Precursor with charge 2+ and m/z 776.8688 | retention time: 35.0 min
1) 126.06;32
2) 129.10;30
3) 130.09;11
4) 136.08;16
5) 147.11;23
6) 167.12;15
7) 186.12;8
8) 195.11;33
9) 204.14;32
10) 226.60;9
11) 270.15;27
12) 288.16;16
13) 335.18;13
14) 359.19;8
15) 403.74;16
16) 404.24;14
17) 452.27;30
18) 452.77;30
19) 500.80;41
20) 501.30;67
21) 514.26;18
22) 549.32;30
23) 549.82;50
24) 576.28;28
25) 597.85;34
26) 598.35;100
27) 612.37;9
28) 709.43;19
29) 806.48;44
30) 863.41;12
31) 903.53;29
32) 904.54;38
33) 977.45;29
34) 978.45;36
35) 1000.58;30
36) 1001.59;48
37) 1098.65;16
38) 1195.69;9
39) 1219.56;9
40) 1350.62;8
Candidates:
1. RLQ[+0.9840]DWYNPGSMGK [95%]
PTMs: deamidation on Q3 | Calculated mass: 1551.7140 Da | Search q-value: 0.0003 | Neutral mass: 1551.723 Da | Order taken from the database: R1-D4, W5-Y6, P8-S10
Identified fragments:
m/z 129.10: y1-H2O
m/z 130.09: y1-NH3
m/z 136.08: Y immonium
m/z 147.11: y1
m/z 186.12: y2-H2O
m/z 204.14: y2
m/z 335.18: y3
m/z 514.26: b4
m/z 576.28: y6
m/z 863.41: b6
m/z 977.45: b7

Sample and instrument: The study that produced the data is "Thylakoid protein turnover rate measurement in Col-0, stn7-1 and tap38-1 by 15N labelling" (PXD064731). The sample material stems from Arabidopsis thaliana. Sample details: strain: Col-0; genotype: wild type; treatment: 15N metabolic labelling. The digestion used trypsin. MS instrument: Orbitrap Exploris 240 | fragmentation: HCD.